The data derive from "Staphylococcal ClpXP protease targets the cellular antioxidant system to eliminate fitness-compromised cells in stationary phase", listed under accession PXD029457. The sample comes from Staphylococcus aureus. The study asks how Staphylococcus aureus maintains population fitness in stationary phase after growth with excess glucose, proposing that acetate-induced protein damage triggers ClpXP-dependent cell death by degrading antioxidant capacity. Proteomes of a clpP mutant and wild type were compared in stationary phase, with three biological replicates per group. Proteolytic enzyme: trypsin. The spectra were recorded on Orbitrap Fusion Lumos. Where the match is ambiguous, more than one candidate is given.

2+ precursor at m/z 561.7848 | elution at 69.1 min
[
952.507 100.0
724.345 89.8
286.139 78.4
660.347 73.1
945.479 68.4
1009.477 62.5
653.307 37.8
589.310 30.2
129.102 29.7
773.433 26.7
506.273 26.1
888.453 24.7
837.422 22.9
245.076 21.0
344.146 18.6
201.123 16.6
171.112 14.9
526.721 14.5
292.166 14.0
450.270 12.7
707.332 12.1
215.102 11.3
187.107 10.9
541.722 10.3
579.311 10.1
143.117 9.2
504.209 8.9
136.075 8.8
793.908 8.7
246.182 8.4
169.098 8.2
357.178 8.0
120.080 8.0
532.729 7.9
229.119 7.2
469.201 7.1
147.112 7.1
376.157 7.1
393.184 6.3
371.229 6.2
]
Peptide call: LGDLAM[Oxidation]IW[Dioxidation]R
Certainty: good, 90%
Modified residues: oxidation on M6 and dioxidation on W8
Elemental formula: C49H79N13O15S
Calculated mass: 1121.5539 Da
Precursor error: +1.0 ppm
Matched intensity: 61%
Bond coverage: 7 of 8
Protein's organism: Staphylococcus aureus
Order not fixed by the main ion series: W8-R9
Ions assigned: 393.184 (y2), 506.273 (y3), 653.307 (y4), 724.345 (y5), 837.422 (y6), 1009.477 (y8), 171.112 (b2), 286.139 (b3), 376.157 (y2-NH3), 589.310 (y4-CH4SO), 660.347 (y5-CH4SO), 773.433 (y6-CH4SO), 888.453 (y7-CH4SO), 945.479 (y8-CH4SO), 143.117 (a2), 357.178 (int GDLA)